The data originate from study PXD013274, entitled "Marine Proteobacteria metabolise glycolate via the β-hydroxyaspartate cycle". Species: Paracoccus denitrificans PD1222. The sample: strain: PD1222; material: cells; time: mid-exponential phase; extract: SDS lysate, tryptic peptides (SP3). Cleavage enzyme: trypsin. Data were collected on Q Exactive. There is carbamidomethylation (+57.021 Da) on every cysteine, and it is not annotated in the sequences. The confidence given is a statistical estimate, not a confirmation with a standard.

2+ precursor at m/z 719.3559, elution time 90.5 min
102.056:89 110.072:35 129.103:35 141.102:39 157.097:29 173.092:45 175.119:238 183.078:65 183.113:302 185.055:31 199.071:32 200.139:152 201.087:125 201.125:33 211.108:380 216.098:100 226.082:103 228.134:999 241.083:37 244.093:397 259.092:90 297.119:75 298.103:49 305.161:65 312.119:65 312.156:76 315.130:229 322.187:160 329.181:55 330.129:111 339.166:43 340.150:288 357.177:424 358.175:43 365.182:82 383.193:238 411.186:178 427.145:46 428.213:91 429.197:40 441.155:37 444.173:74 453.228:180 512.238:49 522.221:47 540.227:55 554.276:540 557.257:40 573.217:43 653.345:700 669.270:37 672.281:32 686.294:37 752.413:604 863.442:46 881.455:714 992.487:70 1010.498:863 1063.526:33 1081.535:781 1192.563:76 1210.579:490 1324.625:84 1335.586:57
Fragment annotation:
- y1, 175.119
- y2, 322.187
- y3, 453.228
- y4, 554.276
- y5, 653.345
- y6, 752.413
- y7, 881.455
- y8, 1010.498
- y9, 1081.535
- y10, 1210.579
- y11, 1324.625
- b2, 228.134
- b3, 357.177
- b4, 428.213
- b5, 557.257
- b6, 686.294
- y2-NH3, 305.161
- y7-H2O, 863.442
- y8-H2O, 992.487
- y9-H2O, 1063.526
- y10-H2O, 1192.563
- b2-NH3, 211.108
- b3-H2O, 339.166
- b3-NH3, 340.150
- b4-NH3, 411.186
- b5-NH3, 540.227
- b6-NH3, 669.270
- a2, 200.139
- a3, 329.181
- int EA-CO, 173.092
- int EA-H2O, 183.078
- int VT-H2O, 183.113
- int EA, 201.087
- int VT, 201.125
- int NE-CO, 216.098
- int NE-H2O, 226.082
- int EE-H2O, 241.083
- int NE, 244.093
- int EE, 259.092
- int NEA-H2O, 297.119
- int EAE-H2O, 312.119
- int NEA, 315.130
- int EAE, 330.129
- int AEEV, 429.197
- int NEAE, 444.173
- immonium E, 102.056
Assignment: LNEAEEVVTMFR, confident, 99%
Mods: none; Molecular formula: C62H100N16O21S; Theoretical neutral mass: 1436.6970 Da; Bonds covered: 11 of 11; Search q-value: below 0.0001; Protein's organism: Paracoccus denitrificans; Precursor neutral mass: 1436.697 Da